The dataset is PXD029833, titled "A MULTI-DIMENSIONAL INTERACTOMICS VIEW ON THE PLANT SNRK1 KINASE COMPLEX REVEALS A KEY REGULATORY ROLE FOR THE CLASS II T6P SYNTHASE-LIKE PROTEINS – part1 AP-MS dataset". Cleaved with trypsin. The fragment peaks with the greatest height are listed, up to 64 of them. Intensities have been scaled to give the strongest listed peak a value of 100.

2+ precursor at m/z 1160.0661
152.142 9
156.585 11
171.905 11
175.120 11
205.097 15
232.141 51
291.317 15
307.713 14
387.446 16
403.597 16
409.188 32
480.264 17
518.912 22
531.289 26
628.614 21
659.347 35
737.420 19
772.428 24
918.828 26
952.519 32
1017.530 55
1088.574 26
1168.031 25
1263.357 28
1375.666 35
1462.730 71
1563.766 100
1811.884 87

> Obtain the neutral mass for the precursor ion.
Evaluating 2 × (m/z − 1.00728) gives 2318.118 Da.

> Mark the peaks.
175.120 (y1 +R) | 232.141 (y2 +G) | 531.289 (y5 +ALD) | 659.347 (y6 +Q) | 772.428 (y7 +I) | 1017.530 (y10 +SSA) | 1088.574 (y11 +A) | 1375.666 (y14 +SEA) | 1462.730 (y15 +S) | 1563.766 (y16 +T) | 1811.884 (y18 +TF) | 205.097 (b2 +GF) | 409.188 (b4 +GF)

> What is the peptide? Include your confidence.
GFGFVTFTSSEAASSAIQALDGR [secure, 99%]